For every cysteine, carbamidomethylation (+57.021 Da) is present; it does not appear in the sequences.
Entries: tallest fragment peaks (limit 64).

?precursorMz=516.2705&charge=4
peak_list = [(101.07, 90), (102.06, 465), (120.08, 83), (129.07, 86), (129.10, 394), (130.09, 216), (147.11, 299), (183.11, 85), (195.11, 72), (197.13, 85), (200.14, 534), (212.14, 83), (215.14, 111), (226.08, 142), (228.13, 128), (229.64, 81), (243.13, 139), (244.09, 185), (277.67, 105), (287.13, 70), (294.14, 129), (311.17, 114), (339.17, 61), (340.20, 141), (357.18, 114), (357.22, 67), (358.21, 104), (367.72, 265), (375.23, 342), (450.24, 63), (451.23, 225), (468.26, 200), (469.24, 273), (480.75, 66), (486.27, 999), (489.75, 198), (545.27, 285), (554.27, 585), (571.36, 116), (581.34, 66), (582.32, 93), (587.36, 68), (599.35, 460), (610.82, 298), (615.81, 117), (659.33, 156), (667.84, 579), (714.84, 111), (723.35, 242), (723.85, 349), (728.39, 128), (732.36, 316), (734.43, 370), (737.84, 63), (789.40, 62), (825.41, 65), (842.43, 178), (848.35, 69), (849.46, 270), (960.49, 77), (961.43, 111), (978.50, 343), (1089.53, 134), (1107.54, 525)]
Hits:
- KAGTQIENIEEDFRNGLK, confident
Chemical formula: C88H144N26O31
Theoretical neutral mass: 2061.0491 Da
Intensity explained: 85%
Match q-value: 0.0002
Measured neutral mass: 2061.053 Da
Order not fixed by the main ion series: K1-A2, G3-T4, R14-L17
Peak annotations:
486.27 b5
554.27 y9^2+
667.84 y11^2+
200.14 b2
1107.54 y9
102.06 imm. E
599.35 b6
129.10 y1-H2O
734.43 y6
723.85 y12-NH3^2+
978.50 y8
732.36 y12^2+
147.11 y1
610.82 y10^2+
545.27 y9-H2O^2+
469.24 b5-NH3
849.46 y7
367.72 y6^2+
723.35 y12-H2O^2+
130.09 y1-NH3
468.26 b5-H2O
489.75 y8^2+
244.09 int EN
842.43 b8
659.33 y11-NH3^2+
226.08 int EN-H2O
340.20 b4-H2O
243.13 int IE
1089.53 y9-H2O
728.39 b7
228.13 int NI
571.36 a6
357.18 int IEN
215.14 int IE-CO
358.21 b4
582.32 b6-NH3
101.07 imm. Q
129.07 int AG
183.11 b2-NH3
120.08 b3-H2O^2+
960.49 y8-H2O
287.13 int GTQ
587.36 y5
480.75 y8-H2O^2+
581.34 b6-H2O
825.41 b8-NH3
339.17 int IEN-H2O

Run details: Taxon: Homo sapiens. Experimental condition: material: right atrium biopsy; clinical group: mitral valve regurgitation; fraction: 9. For digestion, trypsin was used. Acquired on Q Exactive with HCD.